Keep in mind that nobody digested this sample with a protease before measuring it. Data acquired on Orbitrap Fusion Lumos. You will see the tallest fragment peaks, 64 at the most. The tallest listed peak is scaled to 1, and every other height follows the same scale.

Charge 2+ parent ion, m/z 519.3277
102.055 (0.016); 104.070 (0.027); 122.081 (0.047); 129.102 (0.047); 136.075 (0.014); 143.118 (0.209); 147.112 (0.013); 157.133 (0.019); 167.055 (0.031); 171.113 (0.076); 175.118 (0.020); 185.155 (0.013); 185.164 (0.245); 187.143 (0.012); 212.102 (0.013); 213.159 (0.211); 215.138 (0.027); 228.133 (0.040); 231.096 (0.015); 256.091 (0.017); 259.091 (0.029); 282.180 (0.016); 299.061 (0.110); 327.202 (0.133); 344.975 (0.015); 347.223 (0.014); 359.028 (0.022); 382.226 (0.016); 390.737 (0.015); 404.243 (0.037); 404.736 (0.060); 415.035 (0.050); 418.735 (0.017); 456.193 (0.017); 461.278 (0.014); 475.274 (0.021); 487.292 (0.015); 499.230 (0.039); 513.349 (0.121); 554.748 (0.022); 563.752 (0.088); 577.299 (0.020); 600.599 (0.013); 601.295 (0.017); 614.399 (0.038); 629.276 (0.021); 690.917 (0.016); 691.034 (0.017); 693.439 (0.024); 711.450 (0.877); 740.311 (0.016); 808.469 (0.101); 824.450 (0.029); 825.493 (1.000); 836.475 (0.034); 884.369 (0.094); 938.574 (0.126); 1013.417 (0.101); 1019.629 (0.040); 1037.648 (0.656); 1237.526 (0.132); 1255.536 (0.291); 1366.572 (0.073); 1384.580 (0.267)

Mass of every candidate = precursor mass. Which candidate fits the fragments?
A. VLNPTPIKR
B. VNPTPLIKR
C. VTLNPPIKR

A - VLNPTPIKR. How many b and y ions does each candidate match? 8 for A, 2 for B and 3 for C.

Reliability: very high, 99%
What each peak is: 175.118 y1 | 185.164 a2 | 212.102 internal NP | 213.159 b2 | 228.133 internal LN | 327.202 b3 | 347.223 y6-H2O++ | 404.243 y7-H2O++ | 404.736 y7-NH3++ | 461.278 y8-NH3++ | 513.349 y4 | 614.399 y5 | 693.439 y6-H2O | 711.450 y6 | 808.469 y7-NH3 | 825.493 y7 | 938.574 y8 | 1037.648 prec